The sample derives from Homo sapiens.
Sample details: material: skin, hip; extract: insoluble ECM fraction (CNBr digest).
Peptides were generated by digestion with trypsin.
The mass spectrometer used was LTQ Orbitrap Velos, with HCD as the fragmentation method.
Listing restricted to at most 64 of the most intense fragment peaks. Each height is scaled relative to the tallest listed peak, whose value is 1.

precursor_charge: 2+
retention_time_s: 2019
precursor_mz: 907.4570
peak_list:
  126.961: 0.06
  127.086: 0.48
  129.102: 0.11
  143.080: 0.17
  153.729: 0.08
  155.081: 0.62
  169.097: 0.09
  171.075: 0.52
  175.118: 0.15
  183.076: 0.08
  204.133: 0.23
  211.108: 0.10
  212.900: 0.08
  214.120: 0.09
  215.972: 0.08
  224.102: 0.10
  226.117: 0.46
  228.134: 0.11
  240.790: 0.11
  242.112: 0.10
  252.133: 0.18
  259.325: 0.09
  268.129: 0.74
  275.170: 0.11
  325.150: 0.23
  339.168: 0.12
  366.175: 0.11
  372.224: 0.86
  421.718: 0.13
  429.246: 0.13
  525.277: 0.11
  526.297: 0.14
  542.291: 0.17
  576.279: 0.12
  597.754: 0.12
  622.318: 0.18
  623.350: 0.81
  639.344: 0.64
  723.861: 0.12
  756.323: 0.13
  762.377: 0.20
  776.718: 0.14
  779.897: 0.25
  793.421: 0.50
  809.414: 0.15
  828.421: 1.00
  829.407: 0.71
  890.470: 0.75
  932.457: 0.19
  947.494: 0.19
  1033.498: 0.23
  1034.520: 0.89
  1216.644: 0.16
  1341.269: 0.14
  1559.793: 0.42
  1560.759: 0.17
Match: TGPP[Oxidation]GPSGISGPPGPP[Oxidation]GPAGK
How sure: 40%
Other contenders: TGPP[Oxidation]GPSGISGPP[Oxidation]GPPGPAGK 25%
These differ only in where the modification sits.
Interpreted peaks (first sequence): 127.09 int GP-CO | 129.10 y_1-H2O | 143.08 int P[Oxidation]G-CO | 155.08 int GP | 169.10 int PA | 171.08 int P[Oxidation]G | 204.13 y_2 | 211.11 int PP[Oxidation] | 224.10 int GPS-H2O | 226.12 int GPA | 228.13 a_3 | 242.11 int GPS | 252.13 int GPP | 268.13 int GPP[Oxidation] | 275.17 y_3 | 325.15 int GPP[Oxidation]G | 339.17 int SGPP | 372.22 y_4 | 429.25 y_5 | 542.29 y_6 | 622.32 y_7-NH3 | 639.34 y_7 | 762.38 b_9-H2O | 779.90 y_18 2+ | 793.42 y_9 | 828.42 y_19 2+ | 890.47 y_10 | 947.49 y_11 | 1034.52 y_12